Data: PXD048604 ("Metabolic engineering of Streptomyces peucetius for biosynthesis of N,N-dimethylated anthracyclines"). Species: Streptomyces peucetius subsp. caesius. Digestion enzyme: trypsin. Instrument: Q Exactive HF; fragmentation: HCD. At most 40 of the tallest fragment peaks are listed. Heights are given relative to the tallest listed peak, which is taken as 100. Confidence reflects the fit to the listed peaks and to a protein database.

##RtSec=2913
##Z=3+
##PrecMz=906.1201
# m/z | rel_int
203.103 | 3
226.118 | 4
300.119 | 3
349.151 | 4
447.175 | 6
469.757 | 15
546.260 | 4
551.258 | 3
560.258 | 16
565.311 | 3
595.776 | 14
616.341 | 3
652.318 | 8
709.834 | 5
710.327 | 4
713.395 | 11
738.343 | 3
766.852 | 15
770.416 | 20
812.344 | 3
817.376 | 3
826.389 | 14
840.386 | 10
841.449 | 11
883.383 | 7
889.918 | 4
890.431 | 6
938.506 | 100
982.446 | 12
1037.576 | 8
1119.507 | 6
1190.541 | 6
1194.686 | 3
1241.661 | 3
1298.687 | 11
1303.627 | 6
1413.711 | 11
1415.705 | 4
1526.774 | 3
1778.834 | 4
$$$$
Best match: TTDEIDHAVHALN(+0.98)GGFVPAGPSGSPLR
Conf.: 99%
Modified residues: deamidation on N13
Formula: C118H182N34O40
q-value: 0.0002
From protein: Cobaltochelatase subunit CobN (cobN, A0ABY6I545)
Location: 783-809
Taxon: Streptomyces peucetius
Order taken from the database: D3-E4, D6-H7, S22-R27
Peak annotations:
ion	m/z
b2	203.103
int(PAG)	226.118
b3-H2O	300.119
b4	447.175
y10²⁺	469.757
b5	560.258
b11²⁺	595.776
y6	616.341
b12²⁺	652.318
b13²⁺	709.834
y7	713.395
b14²⁺	738.343
b15²⁺	766.852
y8	770.416
b7	812.344
b16²⁺	840.386
y9	841.449
b8	883.383
b17²⁺	889.918
y10	938.506
b9	982.446
y11	1037.576
b10	1119.507
b11	1190.541
y13	1241.661
y14	1298.687
b12	1303.627
y15	1413.711
b17	1778.834